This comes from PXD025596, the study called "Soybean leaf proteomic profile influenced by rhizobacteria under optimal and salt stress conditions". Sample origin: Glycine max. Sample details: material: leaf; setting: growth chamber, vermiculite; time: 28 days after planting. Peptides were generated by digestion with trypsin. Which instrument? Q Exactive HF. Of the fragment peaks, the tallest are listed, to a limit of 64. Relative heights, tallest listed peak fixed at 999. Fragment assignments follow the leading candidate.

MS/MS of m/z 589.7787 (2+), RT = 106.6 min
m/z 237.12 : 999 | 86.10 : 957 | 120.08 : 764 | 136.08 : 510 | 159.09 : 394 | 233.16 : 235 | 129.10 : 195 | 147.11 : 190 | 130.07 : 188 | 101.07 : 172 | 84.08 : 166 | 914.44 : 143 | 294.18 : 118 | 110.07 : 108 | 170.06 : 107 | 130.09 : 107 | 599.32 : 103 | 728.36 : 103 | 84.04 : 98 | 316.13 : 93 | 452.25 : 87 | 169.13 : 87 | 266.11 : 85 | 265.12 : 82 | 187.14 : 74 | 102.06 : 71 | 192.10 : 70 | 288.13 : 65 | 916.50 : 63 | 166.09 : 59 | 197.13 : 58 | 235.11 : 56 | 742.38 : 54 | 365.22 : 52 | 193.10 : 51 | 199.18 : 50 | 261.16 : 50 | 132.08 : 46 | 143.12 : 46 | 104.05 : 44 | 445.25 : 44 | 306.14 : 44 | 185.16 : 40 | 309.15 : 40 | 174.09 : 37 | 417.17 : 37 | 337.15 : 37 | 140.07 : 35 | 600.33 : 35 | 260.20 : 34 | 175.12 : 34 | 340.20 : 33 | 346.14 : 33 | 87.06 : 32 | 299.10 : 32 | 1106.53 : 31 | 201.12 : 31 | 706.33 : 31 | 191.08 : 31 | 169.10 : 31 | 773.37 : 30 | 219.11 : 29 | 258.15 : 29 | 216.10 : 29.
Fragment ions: 84.04: E-H2O immonium | 84.08: K-NH3 immonium | 102.06: E immonium | 120.08: F immonium | 129.10: y1-H2O | 130.09: y1-NH3 | 136.08: Y immonium | 147.11: y1 | 159.09: W immonium | 219.11: internal AF | 235.11: internal FS | 237.12: a2 | 265.12: b2 | 288.13: internal WE-CO | 294.18: y2 | 306.14: internal FSA | 316.13: internal WE | 365.22: y3 | 452.25: y4 | 599.32: y5 | 728.36: y6 | 914.44: y7
Likeliest peptide: TYWEFSAFK
Reliability: high
Molecular formula: C59H75N11O15
Precursor mass error: -1.3 ppm
Matched intensity: 57%
Neutral mass: 1177.543 Da
Residues whose order the peaks leave open: T1-Y2